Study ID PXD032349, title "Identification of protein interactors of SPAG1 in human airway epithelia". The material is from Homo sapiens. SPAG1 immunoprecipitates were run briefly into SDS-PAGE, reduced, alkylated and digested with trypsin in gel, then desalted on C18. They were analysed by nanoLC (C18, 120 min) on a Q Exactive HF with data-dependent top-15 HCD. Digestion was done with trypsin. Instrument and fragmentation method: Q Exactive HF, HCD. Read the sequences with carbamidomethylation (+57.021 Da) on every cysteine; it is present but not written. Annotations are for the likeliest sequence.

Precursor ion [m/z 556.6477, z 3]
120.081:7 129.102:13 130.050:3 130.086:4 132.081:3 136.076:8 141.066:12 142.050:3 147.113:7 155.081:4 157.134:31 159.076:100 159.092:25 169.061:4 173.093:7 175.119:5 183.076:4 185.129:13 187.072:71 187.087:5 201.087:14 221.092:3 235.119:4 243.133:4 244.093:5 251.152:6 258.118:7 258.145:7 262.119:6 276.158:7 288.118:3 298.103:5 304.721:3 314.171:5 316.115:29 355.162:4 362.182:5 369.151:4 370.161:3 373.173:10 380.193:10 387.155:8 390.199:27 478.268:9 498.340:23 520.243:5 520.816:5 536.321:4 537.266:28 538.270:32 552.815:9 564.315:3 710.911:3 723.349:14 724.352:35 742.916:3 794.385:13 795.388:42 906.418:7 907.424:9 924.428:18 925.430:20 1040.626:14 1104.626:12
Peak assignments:
175.119,y1
498.340,y4
1104.626,y9
552.815,y9²⁺
185.129,b2
314.171,b3
564.315,b5
1040.626,y9-CH4SO
520.816,y9-CH4SO²⁺
157.134,a2
536.321,a5
120.081,imm(F)
Suggested sequence: ALELHPFSM(ox)KPLLR (probable, 90%)
Modified residues: oxidation on M9
Chemical formula: C77H126N20O19S
Calculated mass: 1666.9229 Da
Mass error: -1.0 ppm
Intensity explained: 16%
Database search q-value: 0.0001
Protein match: Sperm-associated antigen 1 (SPAG1, Q07617)
Position in protein: 513-526
Taxon: Homo sapiens
Neutral mass: 1666.921 Da